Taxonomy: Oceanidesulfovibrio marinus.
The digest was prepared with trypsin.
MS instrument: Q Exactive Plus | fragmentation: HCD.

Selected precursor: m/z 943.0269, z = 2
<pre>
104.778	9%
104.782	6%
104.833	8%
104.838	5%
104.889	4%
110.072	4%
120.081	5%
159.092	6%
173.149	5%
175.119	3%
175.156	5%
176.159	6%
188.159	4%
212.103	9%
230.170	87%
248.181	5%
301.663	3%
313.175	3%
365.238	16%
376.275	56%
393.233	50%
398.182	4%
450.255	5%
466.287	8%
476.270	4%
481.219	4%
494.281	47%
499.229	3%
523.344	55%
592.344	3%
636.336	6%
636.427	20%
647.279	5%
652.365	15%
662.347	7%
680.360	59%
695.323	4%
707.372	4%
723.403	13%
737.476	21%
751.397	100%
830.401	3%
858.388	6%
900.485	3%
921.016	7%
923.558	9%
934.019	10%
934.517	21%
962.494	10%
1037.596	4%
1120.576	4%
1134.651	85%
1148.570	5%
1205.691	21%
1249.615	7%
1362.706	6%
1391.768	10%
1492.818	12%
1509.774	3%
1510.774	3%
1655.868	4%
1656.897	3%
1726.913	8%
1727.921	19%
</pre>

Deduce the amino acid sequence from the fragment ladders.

From precursor m/z 943.0269 and charge 2+, the neutral mass comes to 1884.039 Da.

y series, read from the C-terminus, starting from water plus a proton (19.018):
y1 376.275: +357.257 = K(+229.16)
y2 523.344: +147.069 = F
y3 636.427: +113.083 = L/I
y4 737.476: +101.049 = T
y5 923.558: +186.082 = W
y6 1037.596: +114.038 = N
y7 1134.651: +97.055 = P
y8 1205.691: +71.040 = A
y9 1391.768: +186.077 = W
y10 1492.818: +101.050 = T
MH+ exceeds the last y ion by 392.23, corresponding to Y with the terminal +229.16

b-ion ladder, read starting at the N-terminus, from a single proton (1.007):
b1 393.233: +392.226 = Y with the terminal +229.16
b2 494.281: +101.048 = T
b3 680.360: +186.079 = W
b4 751.397: +71.037 = A
b6 962.494: +211.097 = a gap that fits N + P (order open)
b7 1148.570: +186.076 = W
b8 1249.615: +101.045 = T
b9 1362.706: +113.091 = L/I
b10 1509.774: +147.068 = F
Step from the final b ion to the whole peptide (MH+ - H2O): 357.26 = K(+229.16)

[TMT6plex]-YTWAPNWTIFK[TMT6plex], calculated mass 1884.034 Da, is the peptide that was matched. The mass differences alone cannot distinguish L from I.

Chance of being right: 99%
Annotation:
ion	m/z
y1	376.275
y2	523.344
y3	636.427
y4	737.476
y5	923.558
y6	1037.596
y7	1134.651
y8	1205.691
y9	1391.768
y10	1492.818
b1	393.233
b2	494.281
b3	680.360
b4	751.397
b6	962.494
b7	1148.570
b8	1249.615
b9	1362.706
b10	1509.774
b2-H2O	476.270
b3-H2O	662.347
a1	365.238
a2	466.287
a3	652.365
a4	723.403
a7	1120.576
prec-H2O²⁺	934.019
prec-NH3²⁺	934.517
PN internal	212.103
PNW internal	398.182
PNWT internal	499.229
imm F	120.081
imm W	159.092
intact tag	230.170
b10 iso1	1510.774